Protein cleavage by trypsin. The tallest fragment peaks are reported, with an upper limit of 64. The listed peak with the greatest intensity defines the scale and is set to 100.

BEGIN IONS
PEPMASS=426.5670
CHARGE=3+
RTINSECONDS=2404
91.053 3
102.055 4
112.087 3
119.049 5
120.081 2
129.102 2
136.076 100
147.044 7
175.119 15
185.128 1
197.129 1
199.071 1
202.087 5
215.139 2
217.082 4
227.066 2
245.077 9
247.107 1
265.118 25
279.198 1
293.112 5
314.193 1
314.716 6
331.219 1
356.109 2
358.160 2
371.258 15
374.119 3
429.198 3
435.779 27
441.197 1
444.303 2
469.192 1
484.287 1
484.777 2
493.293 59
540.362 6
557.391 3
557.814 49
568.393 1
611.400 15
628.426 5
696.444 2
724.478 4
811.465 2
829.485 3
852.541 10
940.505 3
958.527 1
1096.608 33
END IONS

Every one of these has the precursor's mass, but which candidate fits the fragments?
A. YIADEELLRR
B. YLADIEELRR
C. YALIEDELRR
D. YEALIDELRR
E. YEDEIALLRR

Choice E, YEDEIALLRR. Matched fragment ions of the b and y series: 6 for A, 4 for B, 4 for C, 6 for D and 12 for E.

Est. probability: 99%
Peak assignments:
m/z 136.076: imm(Y)
m/z 493.293: y8²⁺
m/z 557.814: y9²⁺
m/z 1096.608: y9-H2O
m/z 435.779: y7²⁺
m/z 265.118: a2
m/z 611.400: y5-NH3
m/z 371.258: y6²⁺
m/z 175.119: y1
m/z 852.541: y7-H2O
m/z 245.077: int. ED
m/z 540.362: y4-NH3
m/z 314.716: y5²⁺
m/z 628.426: y5
m/z 293.112: b2
m/z 102.055: imm(E)
m/z 724.478: y6-NH3
m/z 217.082: int. ED-CO
m/z 374.119: int. EDE
m/z 112.087: imm(R-NH3)
m/z 557.391: y4
m/z 429.198: int. DEIA
m/z 358.160: int. DEI
m/z 227.066: int. ED-H2O
m/z 444.303: y3
m/z 484.777: y8-NH3²⁺
m/z 356.109: int. EDE-H2O
m/z 331.219: y2
m/z 484.287: y8-H2O²⁺
m/z 314.193: y2-NH3
m/z 185.128: int. IA
m/z 279.198: y4²⁺